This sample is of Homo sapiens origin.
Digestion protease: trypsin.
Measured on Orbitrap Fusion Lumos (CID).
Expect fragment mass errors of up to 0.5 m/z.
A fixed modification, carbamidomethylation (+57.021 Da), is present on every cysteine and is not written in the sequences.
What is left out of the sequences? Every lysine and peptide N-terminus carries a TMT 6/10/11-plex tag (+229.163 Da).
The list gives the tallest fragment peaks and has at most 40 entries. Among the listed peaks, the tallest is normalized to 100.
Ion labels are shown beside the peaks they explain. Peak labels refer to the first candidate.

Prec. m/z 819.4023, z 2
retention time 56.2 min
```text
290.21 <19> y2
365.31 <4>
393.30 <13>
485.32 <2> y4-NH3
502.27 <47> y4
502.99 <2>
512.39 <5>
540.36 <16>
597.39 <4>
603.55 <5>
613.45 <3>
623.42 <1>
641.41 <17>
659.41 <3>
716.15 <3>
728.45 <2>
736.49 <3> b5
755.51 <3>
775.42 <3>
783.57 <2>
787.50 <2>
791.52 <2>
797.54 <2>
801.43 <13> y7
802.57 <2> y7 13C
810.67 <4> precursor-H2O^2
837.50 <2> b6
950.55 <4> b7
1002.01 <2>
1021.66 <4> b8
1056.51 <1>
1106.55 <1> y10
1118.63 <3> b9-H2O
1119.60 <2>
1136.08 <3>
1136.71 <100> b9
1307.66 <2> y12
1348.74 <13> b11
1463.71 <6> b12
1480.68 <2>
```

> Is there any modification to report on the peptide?
Negative.

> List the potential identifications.
- TSNGFTIADPDDR, 99%

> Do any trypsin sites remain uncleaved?
None.

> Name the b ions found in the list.
b5, b6, b7, b8, b9, b11 and b12.

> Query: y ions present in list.
y2, y4, y7, y10 and y12.